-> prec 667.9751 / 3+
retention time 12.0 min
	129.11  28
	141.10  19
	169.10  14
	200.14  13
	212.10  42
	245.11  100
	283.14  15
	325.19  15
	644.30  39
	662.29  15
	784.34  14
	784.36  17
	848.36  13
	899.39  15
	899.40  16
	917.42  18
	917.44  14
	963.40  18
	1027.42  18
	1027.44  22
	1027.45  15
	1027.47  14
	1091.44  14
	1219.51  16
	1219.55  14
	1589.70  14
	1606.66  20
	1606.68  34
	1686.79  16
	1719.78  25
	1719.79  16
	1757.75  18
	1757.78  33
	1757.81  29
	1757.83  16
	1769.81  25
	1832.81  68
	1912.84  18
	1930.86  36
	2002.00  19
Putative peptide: APNLNSWKQDM(ox)ERGNPE
ID confidence: 99%
Other possibilities: -
Modified residues: oxidation on M11 | Chemical formula: C83H128N26O30S | Mass error: +1.2 ppm | Explained intensity: 58% | Bonds covered: 9 of 16 | From protein: Semaphorin-4A (SEMA4A, Q9H3S1) | Location: 528-544 | Organism: Homo sapiens | Observed mass: 2000.903 Da | Order taken from the database: N5-W7, M11-N15, P16-E17
Assignments: 141.10 (a(2)), 169.10 (b(2)), 212.10 (int PN), 245.11 (y(2)), 283.14 (b(3)), 325.19 (int PNL), 644.30 (y(16)+++), 662.29 (precursor-NH3+++), 784.36 (y(7)-CH4SO), 848.36 (y(7)), 899.39 (y(8)-CH4SO), 917.42 (y(15)++), 963.40 (y(8)), 1027.45 (y(9)-CH4SO), 1091.44 (y(9)), 1219.55 (y(10)), 1589.70 (y(13)-NH3), 1606.68 (y(13)), 1719.78 (y(14)), 1757.81 (b(15)), 1912.84 (y(16)-H2O), 1930.86 (y(16))

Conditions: Species sampled: Homo sapiens. HLA-DQ affinity purification with SPVL3 antibody from cell pellets, acid elution, offline C18 RP-HPLC fractionation at pH 2 (2-min fractions), with iRT peptides added; nanoLC C18 gradient, TripleTOF 5600, positive mode IDA with CID. Conditions of this sample: run type: fraction series; strain: IHW09084; material: HLA-homozygous B lymphoblastoid cells; medium: RPMI with 15% fetal bovine serum and sodium pyruvate; extract: HLA-DQ-bound peptides (SPVL3 antibody affinity eluate); fraction: RP-HPLC fraction 21. The peptides under study were measured in the absence of a protease digestion step. These spectra were measured on TripleTOF 5600.